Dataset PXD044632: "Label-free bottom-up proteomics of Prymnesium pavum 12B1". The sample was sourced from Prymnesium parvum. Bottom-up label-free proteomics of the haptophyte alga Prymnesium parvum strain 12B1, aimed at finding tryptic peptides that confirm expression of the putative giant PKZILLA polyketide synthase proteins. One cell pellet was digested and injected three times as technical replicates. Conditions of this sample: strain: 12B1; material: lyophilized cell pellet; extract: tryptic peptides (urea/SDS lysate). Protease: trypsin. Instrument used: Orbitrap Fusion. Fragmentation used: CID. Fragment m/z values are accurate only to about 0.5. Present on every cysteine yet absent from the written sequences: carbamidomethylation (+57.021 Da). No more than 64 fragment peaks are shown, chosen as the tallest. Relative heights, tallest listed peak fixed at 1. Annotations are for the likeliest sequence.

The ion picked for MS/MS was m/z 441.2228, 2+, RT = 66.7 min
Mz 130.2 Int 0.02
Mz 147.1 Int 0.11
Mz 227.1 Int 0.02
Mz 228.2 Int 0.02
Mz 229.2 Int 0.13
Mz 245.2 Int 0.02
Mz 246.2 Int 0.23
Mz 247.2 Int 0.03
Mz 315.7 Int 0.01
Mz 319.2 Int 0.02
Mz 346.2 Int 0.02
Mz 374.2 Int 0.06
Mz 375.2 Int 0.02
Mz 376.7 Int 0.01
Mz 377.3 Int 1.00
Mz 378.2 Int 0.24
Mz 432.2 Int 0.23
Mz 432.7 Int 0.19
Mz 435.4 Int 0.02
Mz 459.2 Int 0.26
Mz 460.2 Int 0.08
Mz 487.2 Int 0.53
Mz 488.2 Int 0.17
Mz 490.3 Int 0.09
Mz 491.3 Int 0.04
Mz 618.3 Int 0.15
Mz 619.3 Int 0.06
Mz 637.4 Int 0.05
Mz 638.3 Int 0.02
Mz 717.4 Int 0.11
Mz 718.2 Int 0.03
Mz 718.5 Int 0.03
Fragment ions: 147.1: y1, 246.2: y2, 377.3: y3, 490.3: y4, 637.4: y5, 319.2: y5²⁺, 130.2: y1-NH3, 229.2: y2-NH3, 227.1: b2-H2O, 374.2: b3-H2O, 487.2: b4-H2O, 618.3: b5-H2O, 717.4: b6-H2O, 432.2: prec-H2O²⁺, 375.2: b3-H2O 13C, 378.2: y3 13C, 488.2: b4-H2O 13C, 491.3: y4 13C, 619.3: b5-H2O 13C, 638.3: y5 13C, 718.2: b6-H2O 13C
Ranking:
* EDFIMVK (confidence 0.99)
Chemical formula: C40H64N8O12S
Theoretical neutral mass: 880.4364 Da
Explained intensity: 83%
Cleavages seen: 5 of 6
Species: Prymnesium parvum